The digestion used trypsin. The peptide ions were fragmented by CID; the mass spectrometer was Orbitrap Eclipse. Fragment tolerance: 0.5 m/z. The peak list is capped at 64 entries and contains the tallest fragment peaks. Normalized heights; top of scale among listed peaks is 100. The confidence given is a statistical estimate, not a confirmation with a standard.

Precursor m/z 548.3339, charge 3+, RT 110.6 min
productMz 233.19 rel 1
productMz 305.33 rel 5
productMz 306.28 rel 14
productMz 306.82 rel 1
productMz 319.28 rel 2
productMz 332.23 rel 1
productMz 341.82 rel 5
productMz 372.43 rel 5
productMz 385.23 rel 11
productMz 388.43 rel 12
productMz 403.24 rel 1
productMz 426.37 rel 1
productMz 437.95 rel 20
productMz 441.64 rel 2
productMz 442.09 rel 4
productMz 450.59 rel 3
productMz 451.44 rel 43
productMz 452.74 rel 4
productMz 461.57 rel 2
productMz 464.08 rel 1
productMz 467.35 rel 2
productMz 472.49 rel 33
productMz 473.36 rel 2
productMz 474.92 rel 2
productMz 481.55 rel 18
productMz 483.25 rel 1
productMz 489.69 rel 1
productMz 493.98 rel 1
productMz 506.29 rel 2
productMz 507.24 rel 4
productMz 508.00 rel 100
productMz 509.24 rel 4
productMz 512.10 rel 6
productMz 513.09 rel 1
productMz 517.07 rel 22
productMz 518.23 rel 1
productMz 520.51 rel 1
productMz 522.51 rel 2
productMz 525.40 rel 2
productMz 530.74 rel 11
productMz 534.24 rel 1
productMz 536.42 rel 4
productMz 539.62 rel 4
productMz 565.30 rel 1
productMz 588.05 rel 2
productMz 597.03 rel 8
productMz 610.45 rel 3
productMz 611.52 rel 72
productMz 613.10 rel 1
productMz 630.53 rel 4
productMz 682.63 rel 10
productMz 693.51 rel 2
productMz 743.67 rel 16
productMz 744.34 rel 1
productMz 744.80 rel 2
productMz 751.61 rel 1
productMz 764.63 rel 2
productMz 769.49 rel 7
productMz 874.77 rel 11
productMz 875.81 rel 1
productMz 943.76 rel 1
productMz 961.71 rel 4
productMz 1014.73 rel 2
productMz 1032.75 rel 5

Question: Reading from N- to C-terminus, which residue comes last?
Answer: K, lysine.

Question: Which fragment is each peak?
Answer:
| m/z | ion |
|---|---|
| 451.44 | y1+ +K(tmtpro) |
| 611.52 | y2+ +C(cam) |
| 306.28 | y2++ |
| 682.63 | y3+ +A |
| 341.82 | y3++ |
| 769.49 | y4+ +S |
| 385.23 | y4++ |
| 507.24 | y6++ +LM |
| 630.53 | b3+ +(tmtpro)-VLL |
| 743.67 | b4+ +L |
| 372.43 | b4++ |
| 874.77 | b5+ +M |
| 437.95 | b5++ |
| 961.71 | b6+ +S |
| 481.55 | b6++ |
| 1032.75 | b7+ +A |
| 517.07 | b7++ |
| 597.03 | b8++ +C(cam) |
| 472.49 | b6-H2O++ |
| 588.05 | b8-H2O++ |
| 875.81 | b5+ isotope |

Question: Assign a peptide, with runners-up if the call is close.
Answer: (tmtpro)-VLLLMSAC(cam)K(tmtpro)
Confidence: 0.99